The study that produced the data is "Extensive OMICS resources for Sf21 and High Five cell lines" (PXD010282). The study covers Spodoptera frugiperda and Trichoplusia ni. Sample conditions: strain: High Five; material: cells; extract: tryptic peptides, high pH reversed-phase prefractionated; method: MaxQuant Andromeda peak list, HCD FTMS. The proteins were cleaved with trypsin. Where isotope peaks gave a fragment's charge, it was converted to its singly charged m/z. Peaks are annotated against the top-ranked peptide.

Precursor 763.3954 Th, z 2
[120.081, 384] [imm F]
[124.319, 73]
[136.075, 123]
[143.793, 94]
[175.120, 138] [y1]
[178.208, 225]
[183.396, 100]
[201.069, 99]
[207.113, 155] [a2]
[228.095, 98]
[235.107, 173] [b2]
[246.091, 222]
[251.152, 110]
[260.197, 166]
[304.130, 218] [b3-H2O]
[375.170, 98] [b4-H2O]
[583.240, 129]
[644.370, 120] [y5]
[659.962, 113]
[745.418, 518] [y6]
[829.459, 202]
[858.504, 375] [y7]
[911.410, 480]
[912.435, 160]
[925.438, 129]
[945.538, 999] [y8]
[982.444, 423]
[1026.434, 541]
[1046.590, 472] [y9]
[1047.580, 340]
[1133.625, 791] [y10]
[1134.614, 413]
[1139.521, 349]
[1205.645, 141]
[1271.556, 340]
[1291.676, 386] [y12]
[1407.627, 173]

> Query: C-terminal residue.
That is arginine (R).

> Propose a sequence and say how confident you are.
#1 FSSASTSLTQLVER: secure

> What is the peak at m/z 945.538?
The peak at m/z 945.538 is assigned to y8, which represents the last 8 residues (SLTQLVER), charge 1+.